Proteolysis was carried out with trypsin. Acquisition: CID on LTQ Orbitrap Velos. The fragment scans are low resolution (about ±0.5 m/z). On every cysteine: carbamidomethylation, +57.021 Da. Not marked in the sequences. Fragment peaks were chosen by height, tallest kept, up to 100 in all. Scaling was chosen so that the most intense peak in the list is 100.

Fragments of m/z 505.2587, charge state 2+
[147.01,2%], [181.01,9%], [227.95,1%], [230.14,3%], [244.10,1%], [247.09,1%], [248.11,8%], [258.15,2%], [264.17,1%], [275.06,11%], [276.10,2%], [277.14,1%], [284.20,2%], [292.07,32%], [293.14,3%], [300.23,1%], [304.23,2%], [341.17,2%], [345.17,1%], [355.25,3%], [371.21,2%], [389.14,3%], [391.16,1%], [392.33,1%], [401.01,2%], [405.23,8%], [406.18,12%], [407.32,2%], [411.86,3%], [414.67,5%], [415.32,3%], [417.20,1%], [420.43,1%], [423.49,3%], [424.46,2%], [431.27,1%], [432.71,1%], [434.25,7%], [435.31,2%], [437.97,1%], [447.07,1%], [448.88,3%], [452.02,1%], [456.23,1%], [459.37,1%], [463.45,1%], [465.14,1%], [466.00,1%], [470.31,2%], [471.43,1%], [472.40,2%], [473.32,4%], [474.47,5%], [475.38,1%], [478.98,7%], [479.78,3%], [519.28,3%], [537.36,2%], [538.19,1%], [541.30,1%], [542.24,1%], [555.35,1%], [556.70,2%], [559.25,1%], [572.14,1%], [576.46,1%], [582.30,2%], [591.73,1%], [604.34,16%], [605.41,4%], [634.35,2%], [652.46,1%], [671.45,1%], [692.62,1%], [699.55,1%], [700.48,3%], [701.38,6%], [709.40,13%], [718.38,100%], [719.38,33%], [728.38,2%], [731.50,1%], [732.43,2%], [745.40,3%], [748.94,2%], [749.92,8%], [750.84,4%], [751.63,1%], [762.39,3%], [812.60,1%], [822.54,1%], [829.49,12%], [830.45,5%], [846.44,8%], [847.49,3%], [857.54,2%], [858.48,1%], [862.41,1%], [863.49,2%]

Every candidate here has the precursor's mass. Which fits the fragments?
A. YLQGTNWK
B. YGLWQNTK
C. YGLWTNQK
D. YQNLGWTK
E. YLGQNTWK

D, i.e. YQNLGWTK.

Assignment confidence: 99%
Assignments:
147.01 y1
248.11 y2
434.25 y3
604.34 y5
718.38 y6
292.07 b2
406.18 b3
519.28 b4
762.39 b6
230.14 y2-H2O
473.32 y4-H2O
701.38 y6-NH3
829.49 y7-NH3
275.06 b2-NH3
389.14 b3-NH3
745.40 b6-NH3
407.32 b3 13C
435.31 y3 13C
605.41 y5 13C
719.38 y6 13C
830.45 y7-NH3 13C